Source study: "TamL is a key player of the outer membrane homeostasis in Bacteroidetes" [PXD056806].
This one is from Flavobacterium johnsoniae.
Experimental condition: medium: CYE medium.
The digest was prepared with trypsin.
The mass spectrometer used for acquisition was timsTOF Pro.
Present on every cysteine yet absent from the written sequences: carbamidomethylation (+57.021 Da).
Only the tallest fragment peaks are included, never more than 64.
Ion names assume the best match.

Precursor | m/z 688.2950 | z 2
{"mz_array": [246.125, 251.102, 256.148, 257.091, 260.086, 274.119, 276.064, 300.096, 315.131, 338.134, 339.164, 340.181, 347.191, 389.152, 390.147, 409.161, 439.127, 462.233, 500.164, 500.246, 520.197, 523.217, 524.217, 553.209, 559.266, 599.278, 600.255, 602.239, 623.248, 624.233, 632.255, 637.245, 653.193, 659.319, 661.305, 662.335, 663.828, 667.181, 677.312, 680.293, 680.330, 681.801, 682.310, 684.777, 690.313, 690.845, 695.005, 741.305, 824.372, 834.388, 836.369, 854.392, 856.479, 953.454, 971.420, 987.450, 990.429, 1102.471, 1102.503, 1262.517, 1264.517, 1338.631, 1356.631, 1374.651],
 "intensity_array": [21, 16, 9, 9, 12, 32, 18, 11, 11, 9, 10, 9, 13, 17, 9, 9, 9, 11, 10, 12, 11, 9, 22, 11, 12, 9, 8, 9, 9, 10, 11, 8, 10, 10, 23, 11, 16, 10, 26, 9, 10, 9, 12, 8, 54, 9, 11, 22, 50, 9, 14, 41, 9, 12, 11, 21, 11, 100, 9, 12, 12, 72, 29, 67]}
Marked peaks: {"y9+": 1102.471, "y7+": 824.372, "b2+": 274.119, "y6+": 661.305, "a2+": 246.125, "y8+": 987.450, "b3+": 389.152, "y3+": 347.191, "y10+": 1262.517, "int. AEN": 315.131, "int. CDY": 439.127, "y10-NH3++": 623.248}
Peptide: LCDYYAENAEK
Assignment confidence: 99%
Modified residues: only the fixed ones
Mass error: -0.5 ppm
Backbone bonds with an ion: 6 of 10
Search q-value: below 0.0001
Protein: Aldehyde dehydrogenase (Fjoh_4244, A5FC19)
Residues: 89-99
Neutral mass: 1374.575 Da